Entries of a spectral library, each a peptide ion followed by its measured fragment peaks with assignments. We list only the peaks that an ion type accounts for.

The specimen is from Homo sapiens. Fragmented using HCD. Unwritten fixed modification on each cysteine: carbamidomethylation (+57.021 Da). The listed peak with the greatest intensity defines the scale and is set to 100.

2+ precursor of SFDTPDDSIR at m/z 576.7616
120.081;12 <imm. F> / 175.118;9 <y1> / 189.087;5 <int DT-CO> / 199.070;2 <int DT-H2O> / 207.112;100 <a2>
213.086;2 <int PD> / 217.081;15 <int DT> / 235.107;26 <b2> / 263.102;4 <int FD> / 288.201;3 <y2>
328.113;2 <int PDD> / 350.134;15 <b3> / 351.674;9 <y6²⁺> / 364.149;1 <int FDT> / 375.234;12 <y3>
393.191;2 <y7-H2O²⁺> / 402.198;2 <y7²⁺> / 433.171;2 <b4-H2O> / 450.705;8 <y8-H2O²⁺> / 451.185;4 <b4>
490.261;14 <y4> / 567.757;2 <prec-H2O²⁺> / 605.291;12 <y5> / 685.313;2 <y6-NH3> / 702.339;62 <y6>
785.376;2 <y7-H2O> / 803.387;21 <y7> / 900.401;11 <y8-H2O> / 918.414;45 <y8>
ID confidence: 99%

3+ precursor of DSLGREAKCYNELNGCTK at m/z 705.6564
116.070;9 <y2-NH3²⁺> / 129.102;100 <y1-H2O> / 130.085;21 <y1-NH3> / 133.043;39 <imm. C(cam)> / 136.075;21 <imm. Y>
147.112;18 <y1> / 175.071;15 <a2> / 203.066;10 <b2> / 248.161;10 <y2> / 465.213;20 <y4>
500.237;17 <b9-H2O²⁺> / 509.242;35 <b9²⁺> / 579.255;37 <y5> / 590.772;10 <b10²⁺> / 658.315;7 <b6>
667.315;17 <y17³⁺> / 692.341;41 <y6> / 699.983;28 <prec-NH3³⁺> / 729.344;32 <b7> / 821.377;35 <y7>
857.446;25 <b8> / 900.406;16 <y15²⁺> / 935.411;29 <y8> / 1098.494;23 <y9>
ID confidence: 99%